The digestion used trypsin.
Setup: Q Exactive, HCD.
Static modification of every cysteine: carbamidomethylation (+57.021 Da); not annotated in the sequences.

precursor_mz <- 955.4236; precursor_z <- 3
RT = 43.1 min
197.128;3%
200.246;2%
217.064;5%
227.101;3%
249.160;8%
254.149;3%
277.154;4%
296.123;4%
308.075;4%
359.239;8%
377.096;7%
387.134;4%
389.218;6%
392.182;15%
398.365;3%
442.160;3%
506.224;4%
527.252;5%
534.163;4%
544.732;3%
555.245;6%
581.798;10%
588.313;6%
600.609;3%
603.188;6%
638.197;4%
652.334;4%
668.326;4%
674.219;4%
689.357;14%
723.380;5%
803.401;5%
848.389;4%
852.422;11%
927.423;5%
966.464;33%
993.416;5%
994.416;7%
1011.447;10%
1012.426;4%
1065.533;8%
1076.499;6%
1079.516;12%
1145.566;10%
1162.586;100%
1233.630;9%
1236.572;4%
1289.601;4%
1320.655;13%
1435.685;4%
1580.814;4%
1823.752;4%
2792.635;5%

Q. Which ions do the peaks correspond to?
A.
359.239 y3 +IAR
588.313 y5 +ND
689.357 y6 +T
852.422 y7 +Y
966.464 y8 +N
1065.533 y9 +V
1162.586 y10 +P
581.798 y10^2
1233.630 y11 +A
1320.655 y12 +S
927.423 y16^2
277.154 b2 +LY
392.182 b3 +D
555.245 b4 +Y
668.326 b5 +L
1011.447 b8 +NDN
1145.566 y10-NH3
994.416 b8-NH3
249.160 a2
527.252 a4
197.128 internal PV
227.101 internal PE
308.075 internal CM(+15.99)
387.134 internal PEC
442.160 internal YDY
506.224 internal DYLN

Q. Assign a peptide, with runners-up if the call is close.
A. LYDYLNDNPECM(+15.99)SAPVNYTNDIAR
Confidence in the match: 99%

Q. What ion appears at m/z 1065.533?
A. The identity of the m/z 1065.533 peak is y9: the last 9 residues (VNYTNDIAR), charge 1+.